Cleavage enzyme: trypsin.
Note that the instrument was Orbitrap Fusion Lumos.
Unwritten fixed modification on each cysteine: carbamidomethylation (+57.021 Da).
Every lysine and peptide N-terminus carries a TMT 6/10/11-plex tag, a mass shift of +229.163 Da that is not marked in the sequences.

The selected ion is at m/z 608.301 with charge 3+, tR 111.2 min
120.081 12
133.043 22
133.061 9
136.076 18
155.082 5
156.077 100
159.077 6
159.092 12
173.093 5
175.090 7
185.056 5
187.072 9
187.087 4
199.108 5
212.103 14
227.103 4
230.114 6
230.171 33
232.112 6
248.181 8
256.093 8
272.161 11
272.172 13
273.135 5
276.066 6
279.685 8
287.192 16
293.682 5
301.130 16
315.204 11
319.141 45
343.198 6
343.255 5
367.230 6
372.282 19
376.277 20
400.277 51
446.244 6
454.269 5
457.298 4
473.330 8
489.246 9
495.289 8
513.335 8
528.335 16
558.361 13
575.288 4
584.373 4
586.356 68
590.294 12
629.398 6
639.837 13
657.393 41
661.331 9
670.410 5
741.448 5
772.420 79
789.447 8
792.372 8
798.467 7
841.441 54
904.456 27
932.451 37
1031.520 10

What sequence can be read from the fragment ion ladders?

Taking the precursor at m/z 608.301 with its charge of 3+, we get a neutral mass of 1821.881 Da.

From the C-terminus, the y series, with water plus one proton (19.018) as its origin:
y1 156.077: +137.059 = H
y2 319.141: +163.064 = Y
y4 489.246: +170.105 = tentatively A + V, or G + L/I, order unknown
y5 590.294: +101.048 = T
y6 661.331: +71.037 = A
y7 792.372: +131.041 = M
From the last y ion to the intact peptide (MH+): 1030.52 = a stretch that the mass alone does not identify

b series, read from the N-terminus, beginning at a proton (1.007):
b1 287.192: +286.185 = G with the terminal +229.16
b2 400.277: +113.085 = L/I
b3 586.356: +186.079 = W
b4 657.393: +71.037 = A
b5 772.420: +115.027 = D
b6 932.451: +160.031 = C(+57.02)
b7 1031.520: +99.069 = V

Sequence with mass gaps: GLWADCVMAT[gap 170.105]YH. Each L may be isoleucine.

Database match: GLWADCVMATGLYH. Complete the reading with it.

The gap of 170.105 is GL, calculated 170.106.
The whole peptide comes to 1821.875 Da, against 1821.881 measured.

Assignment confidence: 99%
Fragment assignments:
156.077	y1+
319.141	y2+
489.246	y4+
590.294	y5+
661.331	y6+
792.372	y7+
287.192	b1+
400.277	b2+
586.356	b3+
657.393	b4+
772.420	b5+
932.451	b6+
1031.520	b7+
301.130	y2-H2O+
372.282	a2+
558.361	a3+
629.398	a4+
904.456	a6+
155.082	internal AT-H2O
159.077	internal TG
173.093	internal AT
187.072	internal AD
212.103	internal ATG-H2O
230.114	internal ATG
272.161	internal TGL
276.066	internal DC
343.198	internal ATGL
133.043	immonium C(cam)
136.076	immonium Y
159.092	immonium W
230.171	whole tag